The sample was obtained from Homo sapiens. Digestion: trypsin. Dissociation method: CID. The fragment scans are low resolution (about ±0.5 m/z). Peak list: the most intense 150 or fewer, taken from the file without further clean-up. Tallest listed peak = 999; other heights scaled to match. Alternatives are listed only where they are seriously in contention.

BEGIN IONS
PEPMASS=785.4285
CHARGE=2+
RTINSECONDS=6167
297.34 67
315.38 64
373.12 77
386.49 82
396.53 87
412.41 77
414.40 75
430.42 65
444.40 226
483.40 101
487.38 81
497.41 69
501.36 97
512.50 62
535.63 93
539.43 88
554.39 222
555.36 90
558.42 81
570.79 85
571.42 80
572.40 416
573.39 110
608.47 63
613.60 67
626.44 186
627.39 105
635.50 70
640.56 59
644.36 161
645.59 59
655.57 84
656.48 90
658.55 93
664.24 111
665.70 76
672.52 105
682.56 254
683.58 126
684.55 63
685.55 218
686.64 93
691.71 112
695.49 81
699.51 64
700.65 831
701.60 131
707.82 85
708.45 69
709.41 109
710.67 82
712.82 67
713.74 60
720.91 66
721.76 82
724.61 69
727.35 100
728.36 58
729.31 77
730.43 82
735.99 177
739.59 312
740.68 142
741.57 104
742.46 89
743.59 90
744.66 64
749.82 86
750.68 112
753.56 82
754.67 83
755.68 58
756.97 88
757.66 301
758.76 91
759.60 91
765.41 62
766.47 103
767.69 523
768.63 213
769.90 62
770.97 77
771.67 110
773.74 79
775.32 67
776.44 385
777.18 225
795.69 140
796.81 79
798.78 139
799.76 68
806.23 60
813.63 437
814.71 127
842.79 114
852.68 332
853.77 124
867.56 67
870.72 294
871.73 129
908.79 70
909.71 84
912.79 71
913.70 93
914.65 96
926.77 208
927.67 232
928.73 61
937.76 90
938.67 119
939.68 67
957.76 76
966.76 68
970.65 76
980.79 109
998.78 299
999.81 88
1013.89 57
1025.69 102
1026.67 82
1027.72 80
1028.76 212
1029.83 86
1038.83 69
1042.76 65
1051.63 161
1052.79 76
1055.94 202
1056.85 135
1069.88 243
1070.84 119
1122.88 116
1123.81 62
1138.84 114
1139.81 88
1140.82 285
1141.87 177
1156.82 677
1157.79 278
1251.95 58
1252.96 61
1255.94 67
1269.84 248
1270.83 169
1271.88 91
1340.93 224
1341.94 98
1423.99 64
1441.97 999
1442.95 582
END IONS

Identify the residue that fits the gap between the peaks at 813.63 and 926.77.
For a gap of 113.14, the match is leucine or isoleucine (L/I), with residue mass 113.08.

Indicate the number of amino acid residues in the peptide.
Residues: 12.

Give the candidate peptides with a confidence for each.
WQQQELIAELRR 0.98

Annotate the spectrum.
297.34	b2-H2O
315.38	b2
444.40	y3
554.39	b4-NH3
555.36	b4-NH3 13C
571.42	b4
644.36	y5
672.52	a5
682.56	b5-H2O
683.58	b5-H2O 13C
700.65	b5
701.60	b5 13C
757.66	y6
758.76	y6 13C
776.44	precursor-H2O²⁺
813.63	b6
814.71	b6 13C
870.72	y7
871.73	y7 13C
926.77	b7
1255.94	y10

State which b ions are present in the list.
b2, b4, b5, b6 and b7.

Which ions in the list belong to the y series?
y3, y5, y6, y7 and y10.

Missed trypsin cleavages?
Missed sites: 1, after R11.